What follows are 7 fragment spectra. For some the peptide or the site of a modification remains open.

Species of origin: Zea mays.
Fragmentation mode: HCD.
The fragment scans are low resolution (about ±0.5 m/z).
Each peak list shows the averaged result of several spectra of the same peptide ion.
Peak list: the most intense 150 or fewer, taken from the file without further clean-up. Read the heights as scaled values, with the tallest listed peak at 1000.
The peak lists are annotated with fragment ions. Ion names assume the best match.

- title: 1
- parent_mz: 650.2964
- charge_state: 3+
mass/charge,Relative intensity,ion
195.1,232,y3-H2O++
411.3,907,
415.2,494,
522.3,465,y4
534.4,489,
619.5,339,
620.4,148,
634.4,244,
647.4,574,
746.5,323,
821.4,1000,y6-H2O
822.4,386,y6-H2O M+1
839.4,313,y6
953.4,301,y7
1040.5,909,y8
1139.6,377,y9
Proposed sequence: YPIEHGIVSNW(ox)DDMEK
Confidence: 60%
Alternatives: YPIEHGIVSNWDDM(ox)EK (confidence 30%)
Too few site-determining ions to place the modification firmly.

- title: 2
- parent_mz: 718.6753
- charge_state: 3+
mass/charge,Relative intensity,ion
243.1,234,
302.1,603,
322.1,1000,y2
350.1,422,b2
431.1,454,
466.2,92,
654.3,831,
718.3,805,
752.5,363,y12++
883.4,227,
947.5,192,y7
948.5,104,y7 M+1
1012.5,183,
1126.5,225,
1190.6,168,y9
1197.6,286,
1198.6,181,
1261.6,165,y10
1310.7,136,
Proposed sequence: YWDWELANETKPIWM(ox)R
Confidence: 85%
Alternatives: YWDWELANETKPIW(ox)MR (confidence 5%)
Too few site-determining ions to place the modification firmly.

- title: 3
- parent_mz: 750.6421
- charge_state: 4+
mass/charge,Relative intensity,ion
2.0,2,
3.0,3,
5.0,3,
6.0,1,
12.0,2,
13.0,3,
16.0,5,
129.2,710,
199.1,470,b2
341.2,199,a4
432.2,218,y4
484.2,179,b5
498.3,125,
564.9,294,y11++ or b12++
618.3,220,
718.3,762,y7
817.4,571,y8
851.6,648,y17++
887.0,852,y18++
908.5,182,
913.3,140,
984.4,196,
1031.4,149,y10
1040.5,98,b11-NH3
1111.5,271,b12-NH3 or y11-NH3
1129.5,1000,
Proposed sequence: VVGIDLGTTNSAVAAMEGGKPTIVTNAEGAR
Confidence: 90%
Alternatives: none close

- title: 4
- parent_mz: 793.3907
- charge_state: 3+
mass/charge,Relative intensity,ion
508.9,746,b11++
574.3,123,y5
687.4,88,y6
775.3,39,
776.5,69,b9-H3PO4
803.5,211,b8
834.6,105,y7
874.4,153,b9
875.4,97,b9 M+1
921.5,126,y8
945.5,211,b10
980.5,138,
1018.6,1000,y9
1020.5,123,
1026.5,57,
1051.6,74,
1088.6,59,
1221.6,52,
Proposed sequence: VPVAS(ph)PTAAAAAAAMPSFLTNPSR
Confidence: 85%
Alternatives: none close

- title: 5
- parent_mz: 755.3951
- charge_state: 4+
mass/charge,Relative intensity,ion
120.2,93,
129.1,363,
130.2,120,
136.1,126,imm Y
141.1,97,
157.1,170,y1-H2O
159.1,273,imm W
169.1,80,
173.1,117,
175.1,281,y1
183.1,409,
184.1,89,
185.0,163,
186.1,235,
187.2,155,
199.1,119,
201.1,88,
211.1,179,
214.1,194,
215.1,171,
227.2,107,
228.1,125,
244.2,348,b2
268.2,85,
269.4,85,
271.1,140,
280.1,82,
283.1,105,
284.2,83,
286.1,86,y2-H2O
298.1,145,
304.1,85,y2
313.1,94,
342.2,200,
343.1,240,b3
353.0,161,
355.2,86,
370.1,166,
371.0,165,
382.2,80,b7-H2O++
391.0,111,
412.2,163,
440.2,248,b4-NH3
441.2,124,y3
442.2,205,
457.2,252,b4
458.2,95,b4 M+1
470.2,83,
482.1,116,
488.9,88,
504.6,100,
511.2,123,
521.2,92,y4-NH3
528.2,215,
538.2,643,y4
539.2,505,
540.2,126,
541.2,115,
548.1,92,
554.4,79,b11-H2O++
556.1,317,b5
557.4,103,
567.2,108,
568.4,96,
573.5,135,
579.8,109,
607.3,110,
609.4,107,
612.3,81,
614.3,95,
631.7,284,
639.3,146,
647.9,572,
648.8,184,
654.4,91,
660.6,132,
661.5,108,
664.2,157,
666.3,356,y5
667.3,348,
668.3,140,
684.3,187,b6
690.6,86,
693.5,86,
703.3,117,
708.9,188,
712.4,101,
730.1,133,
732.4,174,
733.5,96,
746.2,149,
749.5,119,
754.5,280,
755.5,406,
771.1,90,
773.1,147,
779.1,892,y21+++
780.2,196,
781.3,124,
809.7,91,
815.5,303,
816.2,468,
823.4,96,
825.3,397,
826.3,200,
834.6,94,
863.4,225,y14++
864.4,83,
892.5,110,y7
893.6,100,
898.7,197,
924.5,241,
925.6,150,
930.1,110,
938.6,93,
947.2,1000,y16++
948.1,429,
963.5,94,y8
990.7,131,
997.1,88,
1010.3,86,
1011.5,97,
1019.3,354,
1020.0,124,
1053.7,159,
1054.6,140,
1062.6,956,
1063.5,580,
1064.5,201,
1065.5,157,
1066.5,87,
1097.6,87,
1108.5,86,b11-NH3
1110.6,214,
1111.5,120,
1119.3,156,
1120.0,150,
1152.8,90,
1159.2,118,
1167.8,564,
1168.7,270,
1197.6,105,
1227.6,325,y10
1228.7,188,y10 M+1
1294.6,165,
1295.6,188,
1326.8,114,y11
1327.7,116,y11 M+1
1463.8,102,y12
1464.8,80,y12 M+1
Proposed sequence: WGVNVQPLSGSPAN(deam)FHVYTALLKPHER
Confidence: 65%
Alternatives: WGVNVQ(deam)PLSGSPANFHVYTALLKPHER (confidence 30%)
Too few site-determining ions to place the modification firmly.

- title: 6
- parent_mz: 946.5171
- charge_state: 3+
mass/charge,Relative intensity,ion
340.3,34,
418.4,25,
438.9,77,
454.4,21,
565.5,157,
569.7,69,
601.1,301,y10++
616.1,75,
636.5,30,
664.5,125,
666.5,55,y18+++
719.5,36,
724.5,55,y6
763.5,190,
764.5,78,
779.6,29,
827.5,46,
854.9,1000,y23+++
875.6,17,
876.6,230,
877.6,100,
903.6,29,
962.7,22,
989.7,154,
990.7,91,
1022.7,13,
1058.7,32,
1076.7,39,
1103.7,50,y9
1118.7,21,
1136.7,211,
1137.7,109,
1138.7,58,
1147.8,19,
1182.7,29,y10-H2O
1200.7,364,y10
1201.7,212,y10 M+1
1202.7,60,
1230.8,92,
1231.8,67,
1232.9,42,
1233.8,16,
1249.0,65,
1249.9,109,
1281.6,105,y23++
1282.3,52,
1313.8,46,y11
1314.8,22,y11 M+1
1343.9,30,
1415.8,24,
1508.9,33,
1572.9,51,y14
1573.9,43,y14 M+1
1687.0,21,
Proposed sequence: YLPPELQVVLISATLPHEILEM(ox)TSK
Confidence: 90%
Alternatives: none close

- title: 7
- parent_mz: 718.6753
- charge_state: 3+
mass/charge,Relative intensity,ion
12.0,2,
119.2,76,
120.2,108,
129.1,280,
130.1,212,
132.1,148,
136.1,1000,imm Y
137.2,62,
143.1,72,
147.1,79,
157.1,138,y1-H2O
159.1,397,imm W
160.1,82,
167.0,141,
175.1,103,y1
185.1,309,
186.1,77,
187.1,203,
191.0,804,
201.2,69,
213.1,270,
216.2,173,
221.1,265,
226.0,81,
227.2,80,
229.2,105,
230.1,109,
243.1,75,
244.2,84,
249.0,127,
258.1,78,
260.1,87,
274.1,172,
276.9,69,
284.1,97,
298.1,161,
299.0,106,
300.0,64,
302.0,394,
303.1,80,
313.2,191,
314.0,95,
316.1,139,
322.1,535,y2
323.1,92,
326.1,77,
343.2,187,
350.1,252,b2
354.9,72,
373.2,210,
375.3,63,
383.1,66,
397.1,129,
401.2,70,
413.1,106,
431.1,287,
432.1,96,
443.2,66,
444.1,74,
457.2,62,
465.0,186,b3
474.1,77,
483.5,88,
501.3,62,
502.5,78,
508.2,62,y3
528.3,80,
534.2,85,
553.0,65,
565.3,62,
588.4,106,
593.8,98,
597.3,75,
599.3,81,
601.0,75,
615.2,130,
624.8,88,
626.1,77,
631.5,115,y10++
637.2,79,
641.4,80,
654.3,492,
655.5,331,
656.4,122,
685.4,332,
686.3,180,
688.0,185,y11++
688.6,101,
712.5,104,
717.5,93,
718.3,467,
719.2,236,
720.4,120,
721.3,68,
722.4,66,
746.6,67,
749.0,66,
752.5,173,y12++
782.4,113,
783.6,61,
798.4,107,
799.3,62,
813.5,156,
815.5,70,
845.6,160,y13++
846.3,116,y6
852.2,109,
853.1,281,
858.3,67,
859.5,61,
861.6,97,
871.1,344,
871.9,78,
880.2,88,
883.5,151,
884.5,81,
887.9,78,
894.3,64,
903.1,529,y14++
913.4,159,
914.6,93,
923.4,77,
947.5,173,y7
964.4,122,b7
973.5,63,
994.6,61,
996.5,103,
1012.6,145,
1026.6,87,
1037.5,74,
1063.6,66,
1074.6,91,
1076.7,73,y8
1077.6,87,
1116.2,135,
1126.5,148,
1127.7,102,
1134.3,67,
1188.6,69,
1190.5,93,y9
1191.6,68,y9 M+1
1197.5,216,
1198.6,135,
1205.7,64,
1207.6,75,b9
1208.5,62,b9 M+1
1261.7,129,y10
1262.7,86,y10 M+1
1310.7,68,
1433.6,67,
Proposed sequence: YWDWELANETKPIWM(ox)R
Confidence: 98%
Alternatives: none close